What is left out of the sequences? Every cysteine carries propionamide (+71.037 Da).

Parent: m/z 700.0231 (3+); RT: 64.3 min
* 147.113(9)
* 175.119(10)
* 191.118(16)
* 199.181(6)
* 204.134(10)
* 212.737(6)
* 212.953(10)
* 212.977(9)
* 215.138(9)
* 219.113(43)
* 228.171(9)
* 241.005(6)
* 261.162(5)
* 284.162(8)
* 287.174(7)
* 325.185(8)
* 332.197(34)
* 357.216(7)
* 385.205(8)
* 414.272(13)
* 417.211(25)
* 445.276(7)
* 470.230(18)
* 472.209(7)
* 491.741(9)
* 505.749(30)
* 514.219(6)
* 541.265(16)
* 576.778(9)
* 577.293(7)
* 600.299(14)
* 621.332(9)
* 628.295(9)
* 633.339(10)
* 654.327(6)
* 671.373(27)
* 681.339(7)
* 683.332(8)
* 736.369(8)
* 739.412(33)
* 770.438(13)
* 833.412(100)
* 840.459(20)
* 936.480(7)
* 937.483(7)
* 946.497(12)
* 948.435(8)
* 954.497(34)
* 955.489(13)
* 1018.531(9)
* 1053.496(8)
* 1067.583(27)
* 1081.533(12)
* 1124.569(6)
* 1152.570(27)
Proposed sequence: VRPGAVDEDAAALPDDIAFR (probable)
Modified residues: none
Formula: C91H144N26O31
Precursor mass error: -0.8 ppm
Explained intensity: 42%
Bonds covered: 8 of 19
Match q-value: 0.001
Protein: Acyl-coenzyme A diphosphatase NUDT19 (NUDT19, A0A3Q1M899)
Protein positions: 107-126
Protein's organism: Bos taurus
Observed mass: 2097.047 Da
Peptide ends: one end was not made by the enzyme
Order taken from the database: V1-D9, D16-F19
Peak annotations:
mz,ion
175.119,y1
325.185,internal PGAV
332.197,internal IAF
417.211,y7(2+)
470.230,b9(2+)
505.749,b10(2+)
541.265,b11(2+)
576.778,b12(2+)
621.332,y5
633.339,b13(2+)
736.369,y6
833.412,y7
946.497,y8
1081.533,b11
1124.569,a12
1152.570,b12

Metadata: Taxon: Bos taurus. The sample: strain: German Holstein; material: kidney cortex and medulla; medium: total mixed ration, 15% crude protein. Enzyme: trypsin. Which instrument? Q Exactive HF.